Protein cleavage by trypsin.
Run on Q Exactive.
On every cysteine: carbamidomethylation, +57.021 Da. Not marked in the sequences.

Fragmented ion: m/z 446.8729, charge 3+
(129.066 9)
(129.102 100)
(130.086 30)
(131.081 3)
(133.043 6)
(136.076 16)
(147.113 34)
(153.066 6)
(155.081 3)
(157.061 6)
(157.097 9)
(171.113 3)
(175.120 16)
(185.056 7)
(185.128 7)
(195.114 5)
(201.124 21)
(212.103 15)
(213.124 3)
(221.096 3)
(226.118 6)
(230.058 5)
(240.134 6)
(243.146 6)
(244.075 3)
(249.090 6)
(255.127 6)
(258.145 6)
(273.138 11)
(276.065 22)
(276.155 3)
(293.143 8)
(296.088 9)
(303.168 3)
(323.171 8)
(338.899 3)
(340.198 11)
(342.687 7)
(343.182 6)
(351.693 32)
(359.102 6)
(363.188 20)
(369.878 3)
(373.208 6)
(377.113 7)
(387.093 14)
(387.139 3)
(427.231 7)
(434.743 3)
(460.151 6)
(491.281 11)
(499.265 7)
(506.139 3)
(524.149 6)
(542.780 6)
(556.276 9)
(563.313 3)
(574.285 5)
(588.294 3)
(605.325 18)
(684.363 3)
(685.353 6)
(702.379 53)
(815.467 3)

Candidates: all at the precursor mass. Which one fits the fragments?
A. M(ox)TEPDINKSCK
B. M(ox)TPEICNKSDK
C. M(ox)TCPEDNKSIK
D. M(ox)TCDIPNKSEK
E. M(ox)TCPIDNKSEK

It's D: M(ox)TCDIPNKSEK.

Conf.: secure, 99%
Peak labels:
| m/z | ion |
|---|---|
| 147.113 | y1 +K |
| 276.155 | y2 +E |
| 363.188 | y3 +S |
| 491.281 | y4 +K |
| 605.325 | y5 +N |
| 303.168 | y5++ |
| 702.379 | y6 +P |
| 351.693 | y6++ |
| 815.467 | y7 +I |
| 249.090 | b2 +M(ox)T |
| 524.149 | b4 +CD |
| 129.102 | y1-H2O |
| 130.086 | y1-NH3 |
| 258.145 | y2-H2O |
| 588.294 | y5-NH3 |
| 684.363 | y6-H2O |
| 685.353 | y6-NH3 |
| 342.687 | y6-H2O++ |
| 343.182 | y6-NH3++ |
| 460.151 | b4-CH4SO |
| 506.139 | b4-H2O |
| 221.096 | a2 |
| 340.198 | internal-PNK |
| 359.102 | internal-TCD-H2O |
| 377.113 | internal-TCD |
| 427.231 | internal-PNKS |
| 556.276 | internal-PNKSE |
| 133.043 | immonium C(cam) |